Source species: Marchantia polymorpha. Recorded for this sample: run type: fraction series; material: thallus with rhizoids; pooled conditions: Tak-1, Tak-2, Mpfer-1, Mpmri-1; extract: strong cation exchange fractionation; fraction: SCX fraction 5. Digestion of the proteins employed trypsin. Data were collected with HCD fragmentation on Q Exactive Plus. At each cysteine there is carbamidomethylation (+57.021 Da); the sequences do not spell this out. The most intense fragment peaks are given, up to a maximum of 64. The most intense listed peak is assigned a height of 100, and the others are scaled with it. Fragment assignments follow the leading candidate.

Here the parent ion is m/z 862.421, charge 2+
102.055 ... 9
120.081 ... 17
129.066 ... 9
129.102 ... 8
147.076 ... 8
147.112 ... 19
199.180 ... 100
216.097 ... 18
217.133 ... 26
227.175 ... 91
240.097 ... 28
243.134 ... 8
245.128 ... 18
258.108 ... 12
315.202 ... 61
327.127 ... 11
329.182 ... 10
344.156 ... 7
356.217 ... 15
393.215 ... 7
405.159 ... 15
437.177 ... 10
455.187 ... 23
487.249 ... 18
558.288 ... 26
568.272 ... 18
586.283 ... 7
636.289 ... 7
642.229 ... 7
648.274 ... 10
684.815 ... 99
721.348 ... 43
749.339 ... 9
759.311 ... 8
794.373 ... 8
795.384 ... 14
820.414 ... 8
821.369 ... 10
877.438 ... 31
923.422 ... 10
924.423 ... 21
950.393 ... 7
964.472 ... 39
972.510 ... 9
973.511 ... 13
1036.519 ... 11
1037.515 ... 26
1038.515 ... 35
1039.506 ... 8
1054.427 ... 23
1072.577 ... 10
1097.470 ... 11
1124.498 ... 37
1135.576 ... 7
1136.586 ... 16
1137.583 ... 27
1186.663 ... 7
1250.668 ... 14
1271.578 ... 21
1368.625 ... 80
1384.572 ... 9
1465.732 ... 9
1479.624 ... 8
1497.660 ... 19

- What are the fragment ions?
    147.112 y1 +K
  315.202 y3 +PA
  487.249 y5 +GD
  558.288 y6 +A
  721.348 y7 +Y
  820.414 y8 +V
  877.438 y9 +G
  964.472 y10 +S
  1124.498 y11 +C
  1271.578 y12 +F
  636.289 y12²⁺
  1368.625 y13 +P
  684.815 y13²⁺
  1497.660 y14 +E
  749.339 y14²⁺
  227.175 b2 +LI
  356.217 b3 +E
  129.102 y1-H2O
  199.180 a2
  129.066 int AG
  217.133 int PF-CO
  243.134 int IE
  245.128 int PF
  405.159 int PFC
  102.055 E immonium
  120.081 F immonium

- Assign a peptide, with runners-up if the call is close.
  LIEPFCSGVYAGDPAK
P(correct): 99%
Likely interfering peptide: EQSQLVIESWQM(+15.99)VK (2+), giving b2 258.108, y3 393.215, b5 586.283, y7 923.422, y9 1135.576